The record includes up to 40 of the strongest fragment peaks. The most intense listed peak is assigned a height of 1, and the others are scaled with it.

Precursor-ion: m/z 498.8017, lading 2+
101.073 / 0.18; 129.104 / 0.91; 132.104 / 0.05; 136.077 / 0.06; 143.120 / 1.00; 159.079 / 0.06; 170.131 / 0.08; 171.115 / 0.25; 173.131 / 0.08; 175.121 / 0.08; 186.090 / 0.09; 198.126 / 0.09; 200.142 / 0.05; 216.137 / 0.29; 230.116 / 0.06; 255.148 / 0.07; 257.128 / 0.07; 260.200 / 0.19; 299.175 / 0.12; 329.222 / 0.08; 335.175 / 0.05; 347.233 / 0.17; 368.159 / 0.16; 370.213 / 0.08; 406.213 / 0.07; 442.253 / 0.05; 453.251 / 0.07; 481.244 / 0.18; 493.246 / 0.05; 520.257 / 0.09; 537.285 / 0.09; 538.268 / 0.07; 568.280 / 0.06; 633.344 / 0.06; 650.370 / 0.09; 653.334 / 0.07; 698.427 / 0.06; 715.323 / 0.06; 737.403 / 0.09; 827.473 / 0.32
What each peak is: nothing assigned
Putative peptide: no reliable match

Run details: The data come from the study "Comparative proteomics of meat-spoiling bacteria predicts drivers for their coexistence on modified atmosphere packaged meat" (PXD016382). Experimental condition: material: bacterial cells; medium: meat simulation medium; time: exponential growth phase. The protein sample was treated with trypsin for digestion. Instrument used: Q Exactive HF-X. Fragmentation used: HCD.